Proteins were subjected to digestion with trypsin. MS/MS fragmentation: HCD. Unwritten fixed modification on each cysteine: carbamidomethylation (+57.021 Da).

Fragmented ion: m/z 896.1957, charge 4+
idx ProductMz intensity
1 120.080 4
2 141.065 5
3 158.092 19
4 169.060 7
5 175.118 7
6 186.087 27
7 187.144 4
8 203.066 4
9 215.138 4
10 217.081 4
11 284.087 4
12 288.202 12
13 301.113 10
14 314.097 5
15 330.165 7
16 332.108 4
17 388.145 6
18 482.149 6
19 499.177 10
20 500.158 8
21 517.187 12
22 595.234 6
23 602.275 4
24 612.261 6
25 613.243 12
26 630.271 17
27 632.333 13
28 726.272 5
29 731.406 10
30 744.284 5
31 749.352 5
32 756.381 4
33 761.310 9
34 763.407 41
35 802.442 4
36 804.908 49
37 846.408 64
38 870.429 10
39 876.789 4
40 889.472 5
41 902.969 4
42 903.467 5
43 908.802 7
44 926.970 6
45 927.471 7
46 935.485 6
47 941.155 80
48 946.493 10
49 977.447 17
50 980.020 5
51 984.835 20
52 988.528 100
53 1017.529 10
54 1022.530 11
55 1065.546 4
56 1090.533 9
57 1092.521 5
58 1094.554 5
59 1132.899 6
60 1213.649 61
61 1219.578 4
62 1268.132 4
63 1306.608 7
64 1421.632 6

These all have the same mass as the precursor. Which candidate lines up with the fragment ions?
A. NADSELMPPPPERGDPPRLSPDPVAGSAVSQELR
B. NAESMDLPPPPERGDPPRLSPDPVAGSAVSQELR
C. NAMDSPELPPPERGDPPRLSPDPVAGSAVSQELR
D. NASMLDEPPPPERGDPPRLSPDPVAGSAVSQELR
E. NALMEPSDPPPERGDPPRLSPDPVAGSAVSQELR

(A)
How many b and y ions does each candidate match? 23 for A, 15 for B, 13 for C, 16 for D and 13 for E.

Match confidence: 0.99
Peak annotations: 175.118 = y1, 288.202 = y2, 632.333 = y5, 731.406 = y6, 802.442 = y7, 889.472 = y8, 946.493 = y9, 1017.529 = y10, 1213.649 = y12, 988.528 = y19^2, 908.802 = y26^3, 941.155 = y27^3, 984.835 = y28^3, 1022.530 = y29^3, 1065.546 = y30^3, 1094.554 = y31^3, 1132.899 = y32^3, 186.087 = b2, 301.113 = b3, 388.145 = b4, 517.187 = b5, 630.271 = b6, 761.310 = b7, 804.908 = y16-NH3^2, 980.020 = y19-NH3^2, 169.060 = b2-NH3, 284.087 = b3-NH3, 499.177 = b5-H2O, 500.158 = b5-NH3, 612.261 = b6-H2O, 613.243 = b6-NH3, 744.284 = b7-NH3, 158.092 = a2, 602.275 = a6, 203.066 = int DS, 217.081 = int SE, 314.097 = int DSE-H2O, 330.165 = int SEL, 332.108 = int DSE